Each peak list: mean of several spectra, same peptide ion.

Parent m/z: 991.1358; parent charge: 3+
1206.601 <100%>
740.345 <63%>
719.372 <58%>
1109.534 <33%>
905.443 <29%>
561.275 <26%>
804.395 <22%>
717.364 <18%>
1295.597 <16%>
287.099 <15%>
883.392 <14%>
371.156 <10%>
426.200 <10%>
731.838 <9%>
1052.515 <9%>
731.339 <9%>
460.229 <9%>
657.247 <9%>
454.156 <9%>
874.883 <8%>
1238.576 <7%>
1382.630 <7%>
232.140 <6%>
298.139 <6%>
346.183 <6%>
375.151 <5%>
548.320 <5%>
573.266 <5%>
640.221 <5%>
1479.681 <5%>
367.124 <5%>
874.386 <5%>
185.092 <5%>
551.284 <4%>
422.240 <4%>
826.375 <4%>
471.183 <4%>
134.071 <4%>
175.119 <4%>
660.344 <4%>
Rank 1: GLNFAVQYQGKN(deam)GNPSGEGFTSGVTNNGR
Assignment confidence: 65%
Next best: GLNFAVQYQGKNGN(deam)PSGEGFTSGVTNNGR [20%]; GLN(deam)FAVQYQGKNGNPSGEGFTSGVTNNGR [10%]
Protein: Outer membrane porin C (ompC, P06996); Taxon: Escherichia coli
Peak annotations for the leading candidate:
y1+ 175.119
y2+ 232.140
y3+ 346.183
y4+ 460.229
y5+ 561.275
y6+ 660.344
y7+ 717.364
y8+ 804.395
y9+ 905.443
y10+ 1052.515
y11+ 1109.534
y12+ 1238.576
y13+ 1295.597
y14+ 1382.630
y15+ 1479.681
y15++ 740.345
y18++ 883.392
y15-H2O++ 731.339
y15-NH3++ 731.838
y18-H2O++ 874.386
y18-NH3++ 874.883
internal-PS 185.092
internal-N(deam)GN 287.099
internal-PSGE 371.156

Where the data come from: Sampled organism(s): Escherichia coli. Fragmented by HCD.